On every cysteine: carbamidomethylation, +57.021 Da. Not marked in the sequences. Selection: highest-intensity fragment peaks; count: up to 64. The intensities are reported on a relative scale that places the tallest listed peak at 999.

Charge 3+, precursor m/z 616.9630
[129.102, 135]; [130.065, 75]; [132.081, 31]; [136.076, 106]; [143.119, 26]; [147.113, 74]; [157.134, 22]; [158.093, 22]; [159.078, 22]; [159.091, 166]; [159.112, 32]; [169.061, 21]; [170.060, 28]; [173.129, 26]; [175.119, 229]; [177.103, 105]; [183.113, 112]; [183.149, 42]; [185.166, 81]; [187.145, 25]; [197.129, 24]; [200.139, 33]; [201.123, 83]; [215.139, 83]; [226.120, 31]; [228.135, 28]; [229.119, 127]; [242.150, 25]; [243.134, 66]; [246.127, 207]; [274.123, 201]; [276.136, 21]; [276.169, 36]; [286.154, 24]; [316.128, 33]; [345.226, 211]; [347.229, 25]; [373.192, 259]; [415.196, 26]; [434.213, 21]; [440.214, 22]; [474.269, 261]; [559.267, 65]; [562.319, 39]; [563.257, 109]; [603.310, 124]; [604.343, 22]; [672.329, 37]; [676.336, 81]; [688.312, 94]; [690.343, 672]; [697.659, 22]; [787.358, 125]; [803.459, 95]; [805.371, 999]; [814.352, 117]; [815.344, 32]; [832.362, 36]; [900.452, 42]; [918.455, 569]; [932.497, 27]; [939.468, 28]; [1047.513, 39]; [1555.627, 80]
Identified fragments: 158.093 [y(1)-NH3] | 159.091 [Imm-W] | 175.119 [y(1)] | 201.123 [int(LD-CO)] | 229.119 [int(LD)] | 246.127 [a(2)] | 274.123 [b(2)] | 286.154 [int(VW)] | 316.128 [int(WE)] | 345.226 [y(3)] | 373.192 [b(3)] | 415.196 [int(VWE)] | 474.269 [y(4)] | 559.267 [b(4)] | 603.310 [y(5)] | 672.329 [y(6)-H2O] | 688.312 [b(5)] | 690.343 [y(6)] | 787.358 [y(7)-H2O] | 805.371 [y(7)] | 814.352 [b(7)-H2O] | 832.362 [b(7)] | 900.452 [y(8)-H2O] | 918.455 [y(8)]
Suggested sequence: CLVWEGSVLDSEEGIR (prob. 0.99)
Formula: C79H125N21O28S
Theoretical neutral mass: 1847.8724 Da
Precursor error: -2.8 ppm
Explained intensity: 71%
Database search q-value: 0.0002
From protein: Citrate synthase (BJF96_g5019, A0A2J8E507)
Position in protein: 83-98
Protein's organism: Verticillium dahliae
Neutral mass: 1847.867 Da

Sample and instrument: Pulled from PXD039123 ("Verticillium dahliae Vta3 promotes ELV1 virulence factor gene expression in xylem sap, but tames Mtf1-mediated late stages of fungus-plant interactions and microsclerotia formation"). The sample material stems from Verticillium dahliae JR2. Recorded for this sample: strain: JR2; material: mycelium; medium: potato dextrose medium; time: 5 days growth; extract: GFP-Trap pull-down eluate. Enzyme used for proteolysis: trypsin. Instrument | Q Exactive HF. Multiply charged fragments may be listed at their singly charged m/z, since the data were charge-deconvoluted.